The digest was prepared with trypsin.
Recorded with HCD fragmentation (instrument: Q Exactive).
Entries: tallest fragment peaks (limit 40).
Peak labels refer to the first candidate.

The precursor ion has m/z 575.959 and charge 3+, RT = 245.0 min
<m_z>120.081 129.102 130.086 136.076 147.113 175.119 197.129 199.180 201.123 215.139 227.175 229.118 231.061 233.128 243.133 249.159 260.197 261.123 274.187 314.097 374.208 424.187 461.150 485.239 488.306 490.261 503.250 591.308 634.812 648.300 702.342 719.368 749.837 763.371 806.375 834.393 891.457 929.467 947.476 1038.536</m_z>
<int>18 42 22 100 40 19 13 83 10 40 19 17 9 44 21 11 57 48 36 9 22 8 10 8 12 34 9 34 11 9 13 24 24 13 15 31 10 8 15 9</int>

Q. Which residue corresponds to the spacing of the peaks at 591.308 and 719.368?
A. The separation is 128.060, consistent with glutamine (Q) at residue mass 128.059.

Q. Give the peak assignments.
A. y1 +R 175.119 | y2 +V 274.187 | y4 +SE 490.261 | y5 +T 591.308 | y6 +Q 719.368 | y7 +D 834.393 | y8 +L 947.476 | b2 +EI 243.133 | b4 +YP 503.250 | y6-NH3 702.342 | y8-H2O 929.467 | b4-H2O 485.239 | b5-H2O 648.300 | a2 215.139 | internal IL-CO 199.180 | internal LD-CO 201.123 | internal IL 227.175 | internal LD 229.118 | internal YP-CO 233.128 | internal YP 261.123 | internal IYP 374.208 | internal YPY 424.187 | Imm-Y 136.076

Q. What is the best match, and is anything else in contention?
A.
1. EIYPYILDQTSEVR (very high, 99%)

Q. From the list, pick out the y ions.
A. y1, y2, y4, y5, y6, y7 and y8.

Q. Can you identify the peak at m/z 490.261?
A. m/z: 490.261 | Ion: y4 | Description: the last 4 residues (SEVR), charge 1+

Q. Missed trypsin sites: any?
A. None present.